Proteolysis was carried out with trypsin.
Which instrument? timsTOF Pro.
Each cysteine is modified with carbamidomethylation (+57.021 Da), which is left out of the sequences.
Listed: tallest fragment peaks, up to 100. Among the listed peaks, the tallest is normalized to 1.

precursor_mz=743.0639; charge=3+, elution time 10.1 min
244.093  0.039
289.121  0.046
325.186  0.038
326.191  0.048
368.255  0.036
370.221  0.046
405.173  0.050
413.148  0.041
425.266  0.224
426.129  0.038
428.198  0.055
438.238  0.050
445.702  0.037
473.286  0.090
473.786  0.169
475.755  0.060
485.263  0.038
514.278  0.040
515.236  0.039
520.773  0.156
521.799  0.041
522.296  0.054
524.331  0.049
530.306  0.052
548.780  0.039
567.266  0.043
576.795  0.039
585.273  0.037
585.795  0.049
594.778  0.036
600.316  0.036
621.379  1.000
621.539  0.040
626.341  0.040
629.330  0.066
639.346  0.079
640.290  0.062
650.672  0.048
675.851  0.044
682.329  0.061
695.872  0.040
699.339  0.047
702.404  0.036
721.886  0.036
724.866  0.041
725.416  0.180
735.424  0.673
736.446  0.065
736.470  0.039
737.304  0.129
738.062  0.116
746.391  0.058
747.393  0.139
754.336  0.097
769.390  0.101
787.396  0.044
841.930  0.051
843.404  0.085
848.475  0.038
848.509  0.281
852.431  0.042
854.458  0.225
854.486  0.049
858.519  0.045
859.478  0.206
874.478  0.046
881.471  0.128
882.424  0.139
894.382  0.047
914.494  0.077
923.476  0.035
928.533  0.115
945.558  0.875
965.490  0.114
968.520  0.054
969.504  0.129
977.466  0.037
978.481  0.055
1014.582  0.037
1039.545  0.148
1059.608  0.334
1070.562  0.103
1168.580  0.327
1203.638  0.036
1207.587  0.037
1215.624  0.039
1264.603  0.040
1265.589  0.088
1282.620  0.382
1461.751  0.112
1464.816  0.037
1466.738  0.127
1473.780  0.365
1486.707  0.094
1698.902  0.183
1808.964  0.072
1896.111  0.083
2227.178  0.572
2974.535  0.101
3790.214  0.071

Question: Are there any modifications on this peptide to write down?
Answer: No, there is none to report.

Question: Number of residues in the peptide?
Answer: A total of 20 residues.

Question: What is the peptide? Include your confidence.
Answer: GETIKPVENAENPLNPVIHR
Match confidence: 0.99
Could also be: nothing close

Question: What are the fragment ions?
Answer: int EN at 244.09, int NPL at 325.19, y3 at 425.27, y8++ at 473.29, b9-H2O++ at 475.76, y9-NH3++ at 521.80, y4 at 524.33, y9++ at 530.31, y5 at 621.38, b6 at 626.34, int PVENAE at 640.29, b7 at 725.42, y6 at 735.42, y7 at 848.51, b16++ at 852.43, b8 at 854.46, y8-NH3 at 928.53, y8 at 945.56, b9 at 968.52, b10 at 1039.55, y9 at 1059.61, b11 at 1168.58, b12-H2O at 1264.60, b12-NH3 at 1265.59, b12 at 1282.62, y15 at 1698.90, y16-H2O at 1808.96, precursor at 2227.18

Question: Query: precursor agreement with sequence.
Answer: Computed m/z 743.0658, giving -2.6 ppm error.

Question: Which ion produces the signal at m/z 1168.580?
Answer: m/z 1168.580 is labelled b11, which refers to the first 11 residues (GETIKPVENAE), charge 1+.

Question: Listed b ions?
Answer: b6, b7, b8, b9, b10, b11, b12 and b16.

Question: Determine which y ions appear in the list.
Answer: y3, y4, y5, y6, y7, y8, y9 and y15.